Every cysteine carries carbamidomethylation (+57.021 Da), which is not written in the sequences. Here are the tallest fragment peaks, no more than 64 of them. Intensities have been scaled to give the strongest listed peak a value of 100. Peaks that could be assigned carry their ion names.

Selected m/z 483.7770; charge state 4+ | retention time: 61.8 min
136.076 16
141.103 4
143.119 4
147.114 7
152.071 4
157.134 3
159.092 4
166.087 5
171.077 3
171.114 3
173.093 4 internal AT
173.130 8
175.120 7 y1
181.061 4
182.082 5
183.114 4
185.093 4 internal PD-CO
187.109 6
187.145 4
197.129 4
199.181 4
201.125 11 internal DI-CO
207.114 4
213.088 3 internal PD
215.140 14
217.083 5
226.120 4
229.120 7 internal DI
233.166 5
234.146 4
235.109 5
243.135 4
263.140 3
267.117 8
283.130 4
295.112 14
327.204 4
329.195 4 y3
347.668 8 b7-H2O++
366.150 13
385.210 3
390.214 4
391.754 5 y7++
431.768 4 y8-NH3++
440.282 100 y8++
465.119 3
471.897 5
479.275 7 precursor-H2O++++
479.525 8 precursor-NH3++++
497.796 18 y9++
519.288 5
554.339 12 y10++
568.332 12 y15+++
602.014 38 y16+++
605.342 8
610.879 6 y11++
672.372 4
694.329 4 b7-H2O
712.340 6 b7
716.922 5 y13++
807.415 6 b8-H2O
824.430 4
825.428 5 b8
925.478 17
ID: GATNRPDIIDPAILRPGR
Certainty: 99%
Molecular formula: C83H142N28O25 | Mass error: +4.5 ppm | Intensity explained: 54% | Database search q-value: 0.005 | Measured neutral mass: 1931.079 Da | Residues whose order the peaks leave open: G1-A2, N4-R5, P6-D7, A12-R15, P16-G17

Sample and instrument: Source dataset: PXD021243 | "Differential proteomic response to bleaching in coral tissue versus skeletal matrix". Digestion of the proteins employed trypsin. Fragmentation: HCD; instrument: Q Exactive.